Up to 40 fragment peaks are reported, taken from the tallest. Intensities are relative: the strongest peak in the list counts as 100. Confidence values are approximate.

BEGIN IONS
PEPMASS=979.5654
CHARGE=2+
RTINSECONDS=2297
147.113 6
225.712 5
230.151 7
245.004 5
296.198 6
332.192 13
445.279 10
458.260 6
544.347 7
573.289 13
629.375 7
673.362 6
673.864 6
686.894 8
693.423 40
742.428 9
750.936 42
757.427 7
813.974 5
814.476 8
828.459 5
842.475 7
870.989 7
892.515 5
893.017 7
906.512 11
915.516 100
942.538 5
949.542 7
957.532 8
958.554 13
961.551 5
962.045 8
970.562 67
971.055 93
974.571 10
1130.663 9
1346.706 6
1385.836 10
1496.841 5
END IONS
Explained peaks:
y1 147.11
y4 332.19
y5 445.28
y6 544.35
y10 974.57
y11 1130.66
y13 1385.84
y13^2 693.42
y14^2 750.94
y17^2 915.52
b4 458.26
b5 573.29
b7 828.46
b13^2 757.43
b14^2 813.97
b15^2 842.48
b16^2 870.99
b17^2 906.51
y10-NH3 957.53
y14-NH3^2 742.43
b13-NH3 1496.84
precursor-H2O^2 970.56
precursor-NH3^2 971.06
b14^2 M+1 814.48
Potential peptides:
#1 KLTDDVRRPYAVVLGGAK | 99%
Modifications: none; Theoretical neutral mass: 1957.1109 Da; Matched intensity: 82%; Bonds covered: 11 of 17; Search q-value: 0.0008; Neutral mass: 1957.116 Da; Order not shown by the fragments: L2-D4, V6-R7, P9-V12

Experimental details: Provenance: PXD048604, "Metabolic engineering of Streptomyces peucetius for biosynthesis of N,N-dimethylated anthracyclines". The sample was prepared from Streptomyces peucetius subsp. caesius. The protease here was trypsin. Spectra were recorded on Q Exactive HF using HCD fragmentation.